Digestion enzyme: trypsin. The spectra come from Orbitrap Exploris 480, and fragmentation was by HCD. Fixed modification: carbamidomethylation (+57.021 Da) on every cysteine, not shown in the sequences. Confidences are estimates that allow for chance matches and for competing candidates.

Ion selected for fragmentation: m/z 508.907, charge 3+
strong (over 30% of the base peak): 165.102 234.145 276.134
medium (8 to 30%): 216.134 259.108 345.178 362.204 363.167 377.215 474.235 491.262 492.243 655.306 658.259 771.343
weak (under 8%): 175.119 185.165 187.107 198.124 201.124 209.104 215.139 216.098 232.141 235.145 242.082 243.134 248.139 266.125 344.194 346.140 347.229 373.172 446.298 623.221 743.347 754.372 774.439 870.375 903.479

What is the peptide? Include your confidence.
#1 AHGYGGDIVYDTTR (near certain)

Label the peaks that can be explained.
655.306: y5, 658.259: b7, 474.235: y4-H2O, 492.243: y4, 377.215: y3, 771.343: b8, 209.104: b2, 175.119: y1, 754.372: y6, 743.347: a8, 266.125: b3

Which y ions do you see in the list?
y1, y3, y4, y5 and y6.

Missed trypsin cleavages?
Zero missed sites.

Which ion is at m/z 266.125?
That peak, m/z 266.125, is b3: the first 3 residues (AHG), charge 1+.